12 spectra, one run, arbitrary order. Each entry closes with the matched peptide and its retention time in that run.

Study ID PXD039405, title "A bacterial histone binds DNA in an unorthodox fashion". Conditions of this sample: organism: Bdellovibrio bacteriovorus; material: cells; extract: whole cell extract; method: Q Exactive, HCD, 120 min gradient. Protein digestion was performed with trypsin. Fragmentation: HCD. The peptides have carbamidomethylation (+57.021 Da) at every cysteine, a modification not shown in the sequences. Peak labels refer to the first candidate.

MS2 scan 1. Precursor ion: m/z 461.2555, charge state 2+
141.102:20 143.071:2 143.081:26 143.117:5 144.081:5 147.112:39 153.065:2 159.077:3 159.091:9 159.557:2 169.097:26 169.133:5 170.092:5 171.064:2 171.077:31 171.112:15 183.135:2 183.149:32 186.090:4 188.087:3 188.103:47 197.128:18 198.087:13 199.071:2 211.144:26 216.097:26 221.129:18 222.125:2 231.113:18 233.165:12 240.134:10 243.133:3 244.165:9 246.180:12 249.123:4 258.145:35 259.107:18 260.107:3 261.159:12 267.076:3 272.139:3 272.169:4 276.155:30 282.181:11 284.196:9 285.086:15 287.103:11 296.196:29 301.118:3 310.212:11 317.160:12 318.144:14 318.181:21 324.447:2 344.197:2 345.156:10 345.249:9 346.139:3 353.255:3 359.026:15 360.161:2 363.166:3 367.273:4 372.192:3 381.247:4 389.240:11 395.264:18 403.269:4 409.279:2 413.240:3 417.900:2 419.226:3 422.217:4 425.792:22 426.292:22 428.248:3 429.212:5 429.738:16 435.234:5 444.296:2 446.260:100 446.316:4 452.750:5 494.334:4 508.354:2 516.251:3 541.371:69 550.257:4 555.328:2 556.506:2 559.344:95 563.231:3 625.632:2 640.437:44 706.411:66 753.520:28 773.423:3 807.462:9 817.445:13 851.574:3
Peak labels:
  147.11 y1
  276.16 y2
  389.24 y3
  446.26 y4
  559.34 y5
  706.41 y6
  807.46 y7
  216.10 b2
  363.17 b3
  258.15 y2-H2O
  428.25 y4-H2O
  198.09 b2-H2O
  199.07 b2-NH3
  345.16 b3-H2O
  346.14 b3-NH3
  516.25 b5-NH3
  188.10 a2
  284.20 internal LGL
  318.18 internal FLG
  413.24 internal LGLE
  419.23 internal TFLG
Proposed peptide: NTFLGLEK [confident]
Likely interfering peptide: APIVPVVVK (2+, m/z 461.31): b2 169.10, y2 246.18, b3 282.18, y3 345.25, b4 381.25, y5 541.37, y6 640.44, y7 753.52
RT: 83.2 min

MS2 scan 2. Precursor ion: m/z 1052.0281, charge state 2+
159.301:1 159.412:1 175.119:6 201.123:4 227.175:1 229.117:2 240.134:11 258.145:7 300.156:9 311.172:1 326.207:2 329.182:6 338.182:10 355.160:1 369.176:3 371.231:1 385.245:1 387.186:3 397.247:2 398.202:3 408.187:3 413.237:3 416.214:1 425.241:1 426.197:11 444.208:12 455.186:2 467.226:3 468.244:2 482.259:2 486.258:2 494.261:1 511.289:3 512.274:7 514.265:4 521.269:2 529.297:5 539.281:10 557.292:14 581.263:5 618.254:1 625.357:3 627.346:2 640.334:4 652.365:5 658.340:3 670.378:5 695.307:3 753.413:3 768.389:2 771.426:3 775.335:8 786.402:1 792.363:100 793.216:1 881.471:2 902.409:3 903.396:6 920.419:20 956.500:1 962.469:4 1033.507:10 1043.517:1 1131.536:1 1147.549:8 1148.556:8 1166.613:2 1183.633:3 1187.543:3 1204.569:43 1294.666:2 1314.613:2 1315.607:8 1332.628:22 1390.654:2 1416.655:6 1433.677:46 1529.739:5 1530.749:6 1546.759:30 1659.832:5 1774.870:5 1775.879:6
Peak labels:
  175.12 y1
  338.18 y2
  467.23 y3
  581.26 y4
  695.31 y5
  792.36 y6
  920.42 y7
  1033.51 y8
  1147.55 y9
  1204.57 y10
  1332.63 y11
  1433.68 y12
  1546.76 y13
  1659.83 y14
  1774.87 y15
  258.15 b3
  329.18 b4
  444.21 b5
  557.29 b6
  670.38 b7
  771.43 b8
  956.50 b10
  1183.63 b12
  775.34 y6-NH3
  902.41 y7-H2O
  903.40 y7-NH3
  1187.54 y10-NH3
  1314.61 y11-H2O
  1315.61 y11-NH3
  1416.66 y12-NH3
  1529.74 y13-NH3
  240.13 b3-H2O
  311.17 b4-H2O
  426.20 b5-H2O
  539.28 b6-H2O
  652.37 b7-H2O
  753.41 b8-H2O
  881.47 b9-H2O
  1166.61 b12-NH3
  1294.67 b13-NH3
  416.21 a5
  529.30 a6
  1043.52 parent-NH3(2+)
  201.12 internal SL
  227.18 internal IL
  229.12 internal DI
  300.16 internal LAD
  387.19 internal SLAD
  413.24 internal LADI
  455.19 internal PNNE
  618.25 internal PNNEY
  1148.56 y9 isotope
  1530.75 y13-NH3 isotope
  1775.88 y15 isotope
Proposed peptide: GSLADILTQGNLQPNNEYR [confident]
RT: 124.1 min

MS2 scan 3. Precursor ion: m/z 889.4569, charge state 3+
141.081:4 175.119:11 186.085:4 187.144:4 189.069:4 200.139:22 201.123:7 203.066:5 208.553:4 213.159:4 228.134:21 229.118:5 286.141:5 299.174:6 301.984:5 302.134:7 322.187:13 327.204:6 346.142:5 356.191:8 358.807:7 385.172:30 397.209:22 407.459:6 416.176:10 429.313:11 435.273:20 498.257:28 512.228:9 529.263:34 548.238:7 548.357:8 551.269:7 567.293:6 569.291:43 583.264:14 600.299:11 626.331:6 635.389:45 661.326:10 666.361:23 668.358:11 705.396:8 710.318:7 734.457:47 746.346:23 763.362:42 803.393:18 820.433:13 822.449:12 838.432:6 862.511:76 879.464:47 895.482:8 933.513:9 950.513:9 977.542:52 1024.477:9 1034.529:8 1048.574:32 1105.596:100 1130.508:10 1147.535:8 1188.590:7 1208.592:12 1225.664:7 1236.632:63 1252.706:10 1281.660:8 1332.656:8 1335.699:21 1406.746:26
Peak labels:
  175.12 y1
  322.19 y2
  435.27 y3
  548.36 y4
  635.39 y5
  734.46 y6
  862.51 y8
  977.54 y9
  1048.57 y10
  1105.60 y11
  1236.63 y12
  1335.70 y13
  668.36 y13(2+)
  1406.75 y14
  203.07 b2
  302.13 b3
  416.18 b4
  529.26 b5
  600.30 b6
  763.36 b7
  1147.54 b11
  1281.66 y25-NH3(2+)
  512.23 b5-NH3
  583.26 b6-NH3
  746.35 b7-NH3
  1130.51 b11-NH3
  189.07 internal MG
  200.14 internal NL-CO
  201.12 internal SI
  228.13 internal NL
  299.17 internal NLA
  327.20 internal VNL
  385.17 internal PSAE
  498.26 internal PSAEI
  569.29 internal PSAEIA
Proposed peptide: SDVNLAYPSAEIAVMGADGAVSIIFR [confident]
RT: 142.4 min

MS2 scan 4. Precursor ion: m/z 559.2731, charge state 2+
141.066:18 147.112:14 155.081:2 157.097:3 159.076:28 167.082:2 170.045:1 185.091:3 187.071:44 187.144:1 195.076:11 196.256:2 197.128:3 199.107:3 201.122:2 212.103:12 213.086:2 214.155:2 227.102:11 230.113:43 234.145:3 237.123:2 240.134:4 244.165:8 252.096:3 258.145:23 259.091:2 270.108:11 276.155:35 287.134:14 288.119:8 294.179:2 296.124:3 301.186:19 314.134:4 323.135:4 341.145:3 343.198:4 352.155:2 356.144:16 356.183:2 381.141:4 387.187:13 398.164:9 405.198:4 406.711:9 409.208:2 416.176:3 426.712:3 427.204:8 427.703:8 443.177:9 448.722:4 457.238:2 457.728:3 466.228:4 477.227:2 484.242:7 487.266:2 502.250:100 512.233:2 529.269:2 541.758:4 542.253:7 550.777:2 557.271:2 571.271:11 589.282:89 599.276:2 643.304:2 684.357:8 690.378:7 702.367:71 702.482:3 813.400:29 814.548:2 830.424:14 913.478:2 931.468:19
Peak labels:
  147.11 y1
  276.16 y2
  405.20 y3
  502.25 y4
  589.28 y5
  702.37 y6
  830.42 y7
  931.47 y8
  187.07 b2
  288.12 b3
  416.18 b4
  258.15 y2-H2O
  387.19 y3-H2O
  484.24 y4-H2O
  571.27 y5-H2O
  684.36 y6-H2O
  813.40 y7-NH3
  406.71 y7-H2O(2+)
  457.24 y8-H2O(2+)
  457.73 y8-NH3(2+)
  270.11 b3-H2O
  398.16 b4-H2O
  512.23 b5-NH3
  159.08 a2
  157.10 internal SP-CO
  167.08 internal SP-H2O
  185.09 internal SP
  199.11 internal PE-CO
  201.12 internal LS
  212.10 internal TQ-H2O
  227.10 internal PE
  230.11 internal TQ
  259.09 internal EE
  296.12 internal SPE-H2O
  314.13 internal SPE
  343.20 internal TQL
  356.14 internal PEE
  443.18 internal SPEE
Proposed peptide: GETQLSPEEK [confident]
RT: 43.0 min

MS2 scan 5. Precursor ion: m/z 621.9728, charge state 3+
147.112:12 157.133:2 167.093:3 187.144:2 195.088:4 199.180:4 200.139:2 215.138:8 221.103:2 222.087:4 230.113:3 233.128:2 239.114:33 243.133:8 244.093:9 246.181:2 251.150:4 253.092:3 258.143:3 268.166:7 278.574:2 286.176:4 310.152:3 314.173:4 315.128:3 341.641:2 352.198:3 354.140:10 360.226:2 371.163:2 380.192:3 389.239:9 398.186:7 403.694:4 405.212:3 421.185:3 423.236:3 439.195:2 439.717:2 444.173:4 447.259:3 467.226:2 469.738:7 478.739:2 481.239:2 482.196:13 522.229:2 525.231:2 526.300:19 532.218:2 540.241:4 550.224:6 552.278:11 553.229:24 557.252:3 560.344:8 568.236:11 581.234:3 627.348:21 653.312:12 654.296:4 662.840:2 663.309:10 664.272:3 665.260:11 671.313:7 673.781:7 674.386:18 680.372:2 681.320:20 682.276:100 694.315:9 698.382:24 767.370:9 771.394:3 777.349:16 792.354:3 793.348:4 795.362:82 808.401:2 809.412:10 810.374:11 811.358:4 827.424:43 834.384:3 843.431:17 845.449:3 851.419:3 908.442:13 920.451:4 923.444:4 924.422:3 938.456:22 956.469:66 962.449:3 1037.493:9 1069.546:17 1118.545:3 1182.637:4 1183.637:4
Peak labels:
  147.11 y1
  389.24 y3
  526.30 y4
  627.35 y5
  314.17 y5(2+)
  698.38 y6
  827.42 y7
  956.47 y8
  478.74 y8(2+)
  1069.55 y9
  1182.64 y10
  239.11 b2
  354.14 b3
  482.20 b4
  553.23 b5
  682.28 b6
  341.64 b6(2+)
  795.36 b7
  398.19 b7(2+)
  908.44 b8
  1037.49 b9
  258.14 y2-H2O
  680.37 y6-H2O
  809.41 y7-H2O
  405.21 y7-H2O(2+)
  938.46 y8-H2O
  469.74 y8-H2O(2+)
  221.10 b2-H2O
  664.27 b6-H2O
  665.26 b6-NH3
  777.35 b7-H2O
  767.37 a7
  215.14 internal EL-CO
  243.13 internal EL
  244.09 internal DQ
  251.15 internal HL
  253.09 internal HD
  310.15 internal ATH
  315.13 internal DQA
  352.20 internal THL
  380.19 internal HLE
  423.24 internal ATHL
  439.20 internal EATH
  444.17 internal DQAE
  481.24 internal THLE
  1183.64 y10 isotope
Proposed peptide: THDQAELIEEATHLEK [confident]
Likely interfering peptide: FGEHTVYQNINLSNVK (3+, m/z 621.65): y2 246.18, y3 360.23, y4 447.26, b6 671.31, y6 674.39
RT: 86.9 min

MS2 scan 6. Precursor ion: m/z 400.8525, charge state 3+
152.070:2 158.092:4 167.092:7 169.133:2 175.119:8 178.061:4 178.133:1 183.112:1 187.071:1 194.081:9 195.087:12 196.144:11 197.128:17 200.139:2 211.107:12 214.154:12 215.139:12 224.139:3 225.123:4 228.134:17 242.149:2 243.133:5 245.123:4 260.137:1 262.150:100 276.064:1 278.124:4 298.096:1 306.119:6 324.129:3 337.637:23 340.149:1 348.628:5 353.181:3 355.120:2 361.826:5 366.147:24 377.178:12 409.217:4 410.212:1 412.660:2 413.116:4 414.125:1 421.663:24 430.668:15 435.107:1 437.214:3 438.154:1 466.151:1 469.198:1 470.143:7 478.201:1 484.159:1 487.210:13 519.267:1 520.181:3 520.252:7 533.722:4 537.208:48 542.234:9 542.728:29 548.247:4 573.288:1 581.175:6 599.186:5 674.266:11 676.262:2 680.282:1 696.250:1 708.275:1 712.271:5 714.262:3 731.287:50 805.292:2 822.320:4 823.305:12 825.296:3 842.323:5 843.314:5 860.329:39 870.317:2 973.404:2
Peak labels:
  175.12 y1
  262.15 y2
  377.18 y3
  537.21 y4
  674.27 y5
  337.64 y5(2+)
  731.29 y6
  366.15 y6(2+)
  860.33 y7
  430.67 y7(2+)
  487.21 y8(2+)
  228.13 b2
  158.09 y1-NH3
  245.12 y2-NH3
  520.18 y4-NH3
  714.26 y6-NH3
  842.32 y7-H2O
  421.66 y7-H2O(2+)
  478.20 y8-H2O(2+)
  542.23 y9-H2O(2+)
  542.73 y9-NH3(2+)
  211.11 b2-NH3
  200.14 a2
  167.09 internal GH-CO
  187.07 internal EG
  195.09 internal GH
  214.15 internal QI-CO
  215.14 internal IE-CO
  225.12 internal IE-H2O
  242.15 internal QI
  243.13 internal IE
  276.06 internal CD
  298.10 internal HC
  306.12 internal EGH-H2O
  324.13 internal EGH
  355.12 internal GHC
  437.21 internal IEGH
  470.14 internal GHCD
  484.16 internal EGHC
Proposed peptide: VQIEGHCDSR [confident]
RT: 35.1 min

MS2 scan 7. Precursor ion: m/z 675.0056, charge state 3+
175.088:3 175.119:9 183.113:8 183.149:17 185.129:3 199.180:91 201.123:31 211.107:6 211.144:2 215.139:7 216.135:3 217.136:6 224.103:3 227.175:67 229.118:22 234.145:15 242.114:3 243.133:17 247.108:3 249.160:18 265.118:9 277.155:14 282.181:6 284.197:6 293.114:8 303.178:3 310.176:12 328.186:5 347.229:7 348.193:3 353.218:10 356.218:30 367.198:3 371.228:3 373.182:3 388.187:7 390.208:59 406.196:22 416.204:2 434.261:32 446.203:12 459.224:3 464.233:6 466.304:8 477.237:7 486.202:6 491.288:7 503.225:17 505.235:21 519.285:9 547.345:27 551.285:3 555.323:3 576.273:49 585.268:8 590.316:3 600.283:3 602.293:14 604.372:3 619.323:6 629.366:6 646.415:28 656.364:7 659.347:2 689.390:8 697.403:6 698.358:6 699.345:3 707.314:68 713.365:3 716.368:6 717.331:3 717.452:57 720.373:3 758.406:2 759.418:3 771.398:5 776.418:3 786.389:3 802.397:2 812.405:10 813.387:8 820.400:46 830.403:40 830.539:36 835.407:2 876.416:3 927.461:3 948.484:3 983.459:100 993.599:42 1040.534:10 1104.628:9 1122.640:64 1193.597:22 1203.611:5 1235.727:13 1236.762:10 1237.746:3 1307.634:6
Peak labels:
  175.12 y1
  303.18 y3
  390.21 y4
  505.24 y5
  576.27 y6
  707.31 y7
  820.40 y8
  983.46 y9
  1193.60 y11
  1307.63 y12
  229.12 b2
  328.19 b3
  716.37 b7
  830.40 b8
  927.46 b9
  1040.53 b10
  1203.61 b11
  373.18 y4-NH3
  802.40 y8-H2O
  211.11 b2-H2O
  310.18 b3-H2O
  367.20 b4-H2O
  551.29 b6-H2O
  698.36 b7-H2O
  813.39 b8-NH3
  201.12 a2
  224.10 internal GPS-H2O
  242.11 internal GPS
  353.22 internal VVGP
  446.20 internal PSFN
Proposed peptide: EVVGPSFNPIYIMADSGAR [confident]
Likely interfering peptide: ILEYLAVLSISK (2+, m/z 674.91): b2 227.18, y2 234.15, y3 347.23, b3 356.22, y4 434.26, y5 547.35, y6 646.42, y7 717.45, y8 830.54, y9 993.60, y10 1122.64, y11 1235.73
RT: 131.8 min

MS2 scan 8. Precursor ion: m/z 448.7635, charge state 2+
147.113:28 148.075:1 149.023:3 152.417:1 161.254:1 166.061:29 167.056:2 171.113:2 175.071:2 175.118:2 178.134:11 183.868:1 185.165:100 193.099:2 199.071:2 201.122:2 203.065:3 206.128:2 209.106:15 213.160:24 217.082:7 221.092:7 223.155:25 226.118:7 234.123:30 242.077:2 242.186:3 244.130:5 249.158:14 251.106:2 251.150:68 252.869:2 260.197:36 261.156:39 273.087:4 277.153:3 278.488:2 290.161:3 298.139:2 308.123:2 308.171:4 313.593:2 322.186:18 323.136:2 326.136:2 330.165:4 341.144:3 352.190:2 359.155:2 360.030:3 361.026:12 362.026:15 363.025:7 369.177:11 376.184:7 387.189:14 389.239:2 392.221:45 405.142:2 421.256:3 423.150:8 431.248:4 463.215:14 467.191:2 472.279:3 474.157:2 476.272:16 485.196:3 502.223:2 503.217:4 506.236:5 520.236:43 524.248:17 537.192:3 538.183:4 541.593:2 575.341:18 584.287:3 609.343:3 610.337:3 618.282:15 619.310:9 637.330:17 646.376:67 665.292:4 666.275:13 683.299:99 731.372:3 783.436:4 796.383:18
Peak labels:
  147.11 y1
  260.20 y2
  389.24 y3
  476.27 y4
  575.34 y5
  646.38 y6
  783.44 y7
  392.22 y7(2+)
  251.15 b2
  322.19 b3
  421.26 b4
  637.33 b6
  242.19 y2-H2O
  223.16 a2
  308.17 internal HAV
  330.17 internal SEI
  387.19 internal AVSE
Proposed peptide: LHAVSEIK [confident]
Likely interfering peptide: VLYGSDNK (2+, m/z 448.23): b2 213.16, y2 261.16, y3 376.18, y4 463.22, y5 520.24, y6 683.30, y7 796.38
RT: 42.2 min

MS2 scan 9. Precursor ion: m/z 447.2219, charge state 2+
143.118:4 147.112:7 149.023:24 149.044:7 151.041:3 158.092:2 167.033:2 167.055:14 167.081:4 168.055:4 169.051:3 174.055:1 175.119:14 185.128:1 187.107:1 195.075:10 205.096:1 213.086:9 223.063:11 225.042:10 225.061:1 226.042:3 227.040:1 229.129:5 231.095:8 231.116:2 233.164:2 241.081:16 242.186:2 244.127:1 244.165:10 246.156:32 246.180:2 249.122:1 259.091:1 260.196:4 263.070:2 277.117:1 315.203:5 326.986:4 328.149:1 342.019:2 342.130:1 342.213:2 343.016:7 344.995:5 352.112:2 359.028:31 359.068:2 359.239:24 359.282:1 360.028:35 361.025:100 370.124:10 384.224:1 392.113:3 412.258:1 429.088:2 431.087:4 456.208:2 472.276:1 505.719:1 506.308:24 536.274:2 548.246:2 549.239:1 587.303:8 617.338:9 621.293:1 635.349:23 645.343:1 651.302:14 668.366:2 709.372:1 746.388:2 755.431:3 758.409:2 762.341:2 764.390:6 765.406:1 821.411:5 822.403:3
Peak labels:
  175.12 y1
  246.16 y2
  359.24 y3
  506.31 y4
  635.35 y5
  764.39 y6
  259.09 b2
  158.09 y1-NH3
  229.13 y2-NH3
  342.21 y3-NH3
  617.34 y5-H2O
  746.39 y6-H2O
  241.08 b2-H2O
  370.12 b3-H2O
  231.10 a2
Proposed peptide: EEEFIAR [confident]
RT: 59.7 min

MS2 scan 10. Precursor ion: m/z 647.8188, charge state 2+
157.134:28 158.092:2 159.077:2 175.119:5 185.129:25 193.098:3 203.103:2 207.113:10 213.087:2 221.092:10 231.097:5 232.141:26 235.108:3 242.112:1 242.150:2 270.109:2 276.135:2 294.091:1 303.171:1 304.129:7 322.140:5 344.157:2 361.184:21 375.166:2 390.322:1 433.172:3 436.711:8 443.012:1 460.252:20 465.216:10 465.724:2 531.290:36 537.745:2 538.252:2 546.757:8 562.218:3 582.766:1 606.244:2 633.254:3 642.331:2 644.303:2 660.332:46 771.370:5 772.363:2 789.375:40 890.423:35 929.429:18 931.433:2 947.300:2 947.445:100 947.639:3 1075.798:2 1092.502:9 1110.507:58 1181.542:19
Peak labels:
  175.12 y1
  232.14 y2
  361.18 y3
  460.25 y4
  531.29 y5
  660.33 y6
  789.38 y7
  890.42 y8
  947.45 y9
  1110.51 y10
  1181.54 y11
  185.13 b2
  158.09 y1-NH3
  344.16 y3-NH3
  771.37 y7-H2O
  436.71 y8-H2O(2+)
  929.43 y9-H2O
  465.22 y9-H2O(2+)
  1092.50 y10-H2O
  546.76 y10-H2O(2+)
  582.77 y11-NH3(2+)
  157.13 a2
  159.08 internal GT
  193.10 internal YG-CO
  203.10 internal TE-CO
  207.11 internal AY-CO
  213.09 internal TE-H2O
  221.09 internal YG
  231.10 internal TE
  235.11 internal AY
  304.13 internal YGT-H2O
  322.14 internal YGT
Proposed peptide: LAYGTEEAVEGR [confident]
RT: 65.4 min

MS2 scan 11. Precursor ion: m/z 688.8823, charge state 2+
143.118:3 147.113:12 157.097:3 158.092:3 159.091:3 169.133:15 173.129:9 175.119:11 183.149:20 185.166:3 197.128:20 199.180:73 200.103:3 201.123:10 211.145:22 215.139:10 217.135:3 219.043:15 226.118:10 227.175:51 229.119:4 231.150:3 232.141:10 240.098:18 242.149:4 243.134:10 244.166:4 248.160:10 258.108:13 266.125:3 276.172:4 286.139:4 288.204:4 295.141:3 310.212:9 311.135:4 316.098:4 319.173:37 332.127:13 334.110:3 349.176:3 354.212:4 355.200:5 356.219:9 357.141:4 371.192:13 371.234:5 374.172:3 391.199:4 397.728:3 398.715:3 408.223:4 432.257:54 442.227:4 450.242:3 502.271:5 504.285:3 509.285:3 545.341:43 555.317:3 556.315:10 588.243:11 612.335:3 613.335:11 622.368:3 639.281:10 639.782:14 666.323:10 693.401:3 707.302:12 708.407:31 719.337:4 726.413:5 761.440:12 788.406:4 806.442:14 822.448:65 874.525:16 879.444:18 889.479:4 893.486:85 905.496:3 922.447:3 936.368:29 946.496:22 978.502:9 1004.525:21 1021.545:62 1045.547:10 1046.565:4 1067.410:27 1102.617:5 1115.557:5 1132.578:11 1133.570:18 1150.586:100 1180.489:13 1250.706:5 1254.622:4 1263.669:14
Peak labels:
  175.12 y1
  232.14 y2
  319.17 y3
  432.26 y4
  545.34 y5
  708.41 y6
  822.45 y7
  893.49 y8
  1021.55 y9
  1150.59 y10
  1263.67 y11
  227.18 b2
  356.22 b3
  555.32 b5
  158.09 y1-NH3
  1004.53 y9-NH3
  502.27 y9-H2O(2+)
  1132.58 y10-H2O
  1133.57 y10-NH3
  199.18 a2
  173.13 internal LS-CO
  200.10 internal QA
  201.12 internal LS
  215.14 internal LE-CO
  240.10 internal EQ-H2O
  243.13 internal LE
  258.11 internal EQ
  371.19 internal LEQ
  391.20 internal NYI
  442.23 internal LEQA
  504.29 internal NYIL
Proposed peptide: ILEQANYILSGR [confident]
Likely interfering peptide: VPQSISVVTAEEMALHQPK (3+, m/z 688.70): y1 147.11, b2 197.13, y2 244.17, y4 509.29, b6 612.34, y5 622.37, y6 693.40, y11 1254.62
RT: 105.9 min

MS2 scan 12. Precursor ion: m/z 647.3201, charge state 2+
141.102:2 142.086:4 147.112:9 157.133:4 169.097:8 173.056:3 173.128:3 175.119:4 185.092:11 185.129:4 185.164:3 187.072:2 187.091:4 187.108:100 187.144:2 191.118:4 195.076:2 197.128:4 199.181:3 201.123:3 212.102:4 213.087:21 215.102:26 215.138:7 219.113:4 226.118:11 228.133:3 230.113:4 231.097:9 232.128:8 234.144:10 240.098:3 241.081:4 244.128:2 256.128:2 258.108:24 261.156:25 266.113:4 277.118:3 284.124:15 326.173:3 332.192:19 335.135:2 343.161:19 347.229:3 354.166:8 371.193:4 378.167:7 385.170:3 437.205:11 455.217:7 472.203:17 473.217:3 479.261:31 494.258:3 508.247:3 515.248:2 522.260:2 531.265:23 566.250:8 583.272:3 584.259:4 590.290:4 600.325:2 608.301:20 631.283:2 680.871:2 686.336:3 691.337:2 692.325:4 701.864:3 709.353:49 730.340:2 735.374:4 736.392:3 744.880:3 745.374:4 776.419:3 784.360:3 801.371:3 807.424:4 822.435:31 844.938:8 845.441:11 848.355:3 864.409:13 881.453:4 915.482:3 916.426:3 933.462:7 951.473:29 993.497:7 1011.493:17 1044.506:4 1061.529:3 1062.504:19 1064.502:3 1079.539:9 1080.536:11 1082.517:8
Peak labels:
  147.11 y1
  261.16 y2
  332.19 y3
  479.26 y4
  608.30 y5
  709.35 y6
  822.44 y7
  951.47 y8
  1079.54 y9
  215.10 b2
  343.16 b3
  472.20 b4
  686.34 b6
  244.13 y2-NH3
  590.29 y5-H2O
  691.34 y6-H2O
  692.33 y6-NH3
  933.46 y8-H2O
  1061.53 y9-H2O
  1062.50 y9-NH3
  531.27 y9-H2O(2+)
  187.11 a2
  187.14 internal LT-CO
  191.12 internal FA-CO
  197.13 internal LT-H2O
  213.09 internal TE-H2O
  215.14 internal LT
  219.11 internal FA
  228.13 internal VQ
  230.11 internal QE-CO
  231.10 internal TE
  240.10 internal QE-H2O
  258.11 internal QE
  277.12 internal EF
  371.19 internal QEL
  378.17 internal TEF
  1080.54 y9 isotope
Proposed peptide: DVQELTEFANK [confident]
RT: 100.8 min